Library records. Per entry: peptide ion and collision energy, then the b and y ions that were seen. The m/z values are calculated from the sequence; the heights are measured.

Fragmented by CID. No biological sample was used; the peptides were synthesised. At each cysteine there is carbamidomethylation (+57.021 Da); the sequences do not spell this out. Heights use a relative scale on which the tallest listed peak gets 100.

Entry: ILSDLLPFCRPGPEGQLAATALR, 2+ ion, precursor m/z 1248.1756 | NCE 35
429.234	2	b4+
542.318	2	b5+
602.362	1	y6+
715.446	1	y7+
718.902	1	y14++
798.917	1	y15++
900.526	23	y9+
920.978	8	y17++
977.520	4	y18++
1034.062	100	y19++
1091.576	3	y20++
1126.621	7	y11+
1135.092	2	y21++
1183.643	2	y12+
1191.634	1	y22++
1215.655	7	b10+
1280.696	23	y13+
1369.730	2	b12+
1595.825	13	b14+
1596.828	11	y15+
1780.905	5	b16+
1893.989	2	b17+

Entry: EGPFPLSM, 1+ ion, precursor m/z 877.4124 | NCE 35
431.193	2	b4+
447.227	100	y4+
528.245	2	b5+
594.296	2	y5+
641.329	24	b6+
691.348	33	y6+
728.361	24	b7+
748.370	3	y7+

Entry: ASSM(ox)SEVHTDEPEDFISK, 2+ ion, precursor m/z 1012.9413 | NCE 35
347.229	4	y3+
393.144	1	b4+
494.297	34	y4+
609.324	17	y5+
644.262	4	b12++
659.302	2	y11++
708.287	7	b7+
708.836	4	y12++
738.367	3	y6+
766.296	5	b14++
773.357	2	y13++
816.873	7	y14++
835.420	79	y7+
839.831	8	b15++
845.346	33	b8+
890.391	11	y15++
896.373	8	b16++
933.907	15	y16++
939.889	6	b17++
946.393	29	b9+
964.462	45	y8+
977.423	7	y17++
1061.420	35	b10+
1079.489	29	y9+
1180.537	59	y10+
1190.463	67	b11+
1287.516	2	b12+
1317.596	100	y11+
1416.664	50	y12+
1531.585	40	b14+
1545.707	5	y13+
1632.739	7	y14+
1678.654	15	b15+
1791.738	23	b16+
1878.770	3	b17+

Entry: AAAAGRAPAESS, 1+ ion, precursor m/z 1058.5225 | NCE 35
490.214	10	y5+
498.278	31	b6+
561.251	6	y6+
569.315	17	b7+
717.353	3	y7+
737.405	8	b9+
774.374	5	y8+
845.411	5	y9+
866.448	100	b10+
916.448	8	y10+
953.480	29	b11+
987.485	2	y11+

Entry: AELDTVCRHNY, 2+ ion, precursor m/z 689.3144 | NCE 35
201.087	3	b2+
296.124	4	y2+
314.171	3	b3+
375.161	1	y5++
429.198	10	b4+
433.183	5	y3+
475.219	17	y7++
530.246	4	b5+
532.733	15	y8++
541.756	18	b9++
589.284	67	y4+
598.777	100	b10++
629.314	3	b6+
653.796	16	y10++
749.315	26	y5+
789.345	1	b7+
848.383	13	y6+
945.446	10	b8+
949.431	19	y7+
1064.458	10	y8+
1082.505	18	b9+
1177.542	4	y9+

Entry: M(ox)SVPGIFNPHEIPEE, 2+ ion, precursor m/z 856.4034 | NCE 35
334.143	21	b3+
374.156	28	y3+
425.701	2	y7++
487.240	3	y4+
488.217	3	b5+
556.256	1	y9++
601.301	8	b6+
612.798	1	y10++
613.287	2	b11++
616.282	2	y5+
641.309	4	y11++
669.829	2	b12++
689.836	47	y12++
718.356	3	b13++
739.370	17	y13++
748.370	10	b7+
753.341	9	y6+
782.877	18	b14++
959.466	4	b9+
964.437	18	y8+
1096.524	5	b10+
1111.505	24	y9+
1224.589	2	y10+
1225.567	6	b11+
1281.611	3	y11+
1338.651	51	b12+
1378.664	100	y12+

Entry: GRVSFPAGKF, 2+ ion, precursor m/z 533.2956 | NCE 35
166.086	4	y1+
214.130	3	b2+
294.181	8	y2+
313.198	2	b3+
322.679	3	b6++
351.203	10	y3+
358.198	1	b7++
386.709	3	b8++
400.230	6	b4+
422.240	2	y4+
450.756	15	b9++
519.293	29	y5+
547.299	52	b5+
644.352	5	b6+
666.361	2	y6+
715.389	87	b7+
753.393	2	y7+
772.410	100	b8+
852.461	3	y8+
900.505	14	b9+

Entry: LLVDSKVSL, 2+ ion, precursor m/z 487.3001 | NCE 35
219.134	4	y2+
227.175	44	b2+
326.244	9	b3+
374.216	7	y7++
421.753	12	b8++
430.758	4	y8++
441.271	5	b4+
446.297	2	y4+
528.303	2	b5+
533.329	7	y5+
648.356	29	y6+
656.398	1	b6+
747.425	100	y7+
755.466	7	b7+
842.498	9	b8+
860.509	3	y8+

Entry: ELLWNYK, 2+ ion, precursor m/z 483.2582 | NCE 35
147.113	2	y1+
243.134	8	b2+
310.176	44	y2+
356.218	3	b3+
362.195	50	y5++
424.219	94	y3+
610.298	100	y4+
723.382	27	y5+